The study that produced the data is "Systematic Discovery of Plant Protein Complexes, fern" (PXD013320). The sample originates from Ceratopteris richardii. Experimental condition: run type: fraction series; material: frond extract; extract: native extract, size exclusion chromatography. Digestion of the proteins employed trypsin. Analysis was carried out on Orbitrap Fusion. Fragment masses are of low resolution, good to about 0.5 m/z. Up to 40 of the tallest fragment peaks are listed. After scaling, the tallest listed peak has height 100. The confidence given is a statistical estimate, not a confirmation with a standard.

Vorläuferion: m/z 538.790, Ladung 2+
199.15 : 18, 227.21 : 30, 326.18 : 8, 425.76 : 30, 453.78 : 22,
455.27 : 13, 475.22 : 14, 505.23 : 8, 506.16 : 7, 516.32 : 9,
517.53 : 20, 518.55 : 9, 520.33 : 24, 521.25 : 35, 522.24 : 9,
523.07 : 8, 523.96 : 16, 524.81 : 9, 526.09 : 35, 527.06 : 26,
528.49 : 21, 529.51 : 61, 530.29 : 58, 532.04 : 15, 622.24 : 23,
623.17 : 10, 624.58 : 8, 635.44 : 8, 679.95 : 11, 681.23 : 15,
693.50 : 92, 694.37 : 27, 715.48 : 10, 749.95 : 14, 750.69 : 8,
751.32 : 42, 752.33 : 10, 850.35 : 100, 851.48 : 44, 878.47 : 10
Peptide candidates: {"LIVEFDNAR": "confident"}
Chemical formula: C48H77N13O15
Calculated mass: 1075.5662 Da
Share of listed intensity explained: 43%
Bonds covered: 4 of 8
Protein: RuBisCO large subunit-binding protein subunit alpha (KP509_10G077900, A0A8T2U0W5)
Protein positions: 270-278
Organism: Ceratopteris richardii
Precursor neutral mass: 1075.565 Da
What each peak is: 199.15 = a(2); 227.21 = b(2); 326.18 = b(3); 425.76 = y(7) 2+; 455.27 = b(4); 475.22 = y(4); 529.51 = p-H2O 2+; 622.24 = y(5); 623.17 = y(5) M+1; 751.32 = y(6); 752.33 = y(6) M+1; 850.35 = y(7); 851.48 = y(7) M+1